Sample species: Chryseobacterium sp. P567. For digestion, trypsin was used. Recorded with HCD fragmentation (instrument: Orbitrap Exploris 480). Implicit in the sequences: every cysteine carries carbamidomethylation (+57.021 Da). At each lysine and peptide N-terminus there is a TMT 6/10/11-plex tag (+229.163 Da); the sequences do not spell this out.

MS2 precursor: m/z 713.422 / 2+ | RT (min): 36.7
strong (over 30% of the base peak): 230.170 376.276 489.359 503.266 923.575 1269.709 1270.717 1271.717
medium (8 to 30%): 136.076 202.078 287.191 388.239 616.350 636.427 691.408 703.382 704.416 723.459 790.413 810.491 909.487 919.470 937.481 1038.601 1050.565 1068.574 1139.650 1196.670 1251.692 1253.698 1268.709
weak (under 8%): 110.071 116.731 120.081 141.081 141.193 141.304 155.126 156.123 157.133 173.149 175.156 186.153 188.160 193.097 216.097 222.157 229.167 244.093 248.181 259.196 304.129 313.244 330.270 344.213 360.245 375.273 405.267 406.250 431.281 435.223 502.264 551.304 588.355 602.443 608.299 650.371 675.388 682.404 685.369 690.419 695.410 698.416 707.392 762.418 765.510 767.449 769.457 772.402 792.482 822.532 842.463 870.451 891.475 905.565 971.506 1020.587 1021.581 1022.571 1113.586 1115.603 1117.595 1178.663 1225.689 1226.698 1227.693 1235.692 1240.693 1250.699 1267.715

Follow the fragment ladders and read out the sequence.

For precursor m/z 713.422 and charge 2+: neutral mass 1424.829 Da.

y series, C-terminal residue first, counted from water plus a proton (19.018):
y1 376.276: +357.258 = K(+229.16)
y2 489.359: +113.083 = L/I
y3 636.427: +147.068 = F
y4 723.459: +87.032 = S
y5 810.491: +87.032 = S
y6 923.575: +113.084 = L/I
y7 1038.601: +115.026 = D
y8 1139.650: +101.049 = T
Interval from the last y ion to the full peptide (MH+): 286.19 = G with the terminal +229.16

b ions in order from the N-terminus, measured from a proton (1.007):
b1 287.191: +286.184 = G with the terminal +229.16
b2 388.239: +101.048 = T
b3 503.266: +115.027 = D
b4 616.350: +113.084 = L/I
b5 703.382: +87.032 = S
b6 790.413: +87.031 = S
b7 937.481: +147.068 = F
b8 1050.565: +113.084 = L/I
Last b -> MH+ - H2O (whole peptide): 357.26 = K(+229.16)

With a calculated mass of 1424.828 Da, GTDLSSFLK is the matched peptide. Note that the steps do not separate L from I.

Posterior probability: 99%
Peak annotations:
ion	m/z
b3	503.266
whole tag	230.170
y1	376.276
y6	923.575
y2	489.359
b7	937.481
precursor-H2O++	704.416
y5	810.491
b8	1050.565
y4	723.459
b6	790.413
b5	703.382
b4	616.350
y3	636.427
a7	909.487
b1	287.191
y7	1038.601
b7-H2O	919.470
b2	388.239
y8	1139.650
b6-H2O	772.402
a6	762.418
a8	1022.571
immonium F	120.081
a2	360.245
a5	675.388
a1	259.196
b5-H2O	685.369
y6-H2O	905.565
y7-NH3	1021.581
a4	588.355
y5-H2O	792.482
y7-H2O	1020.587
LSSF internal	435.223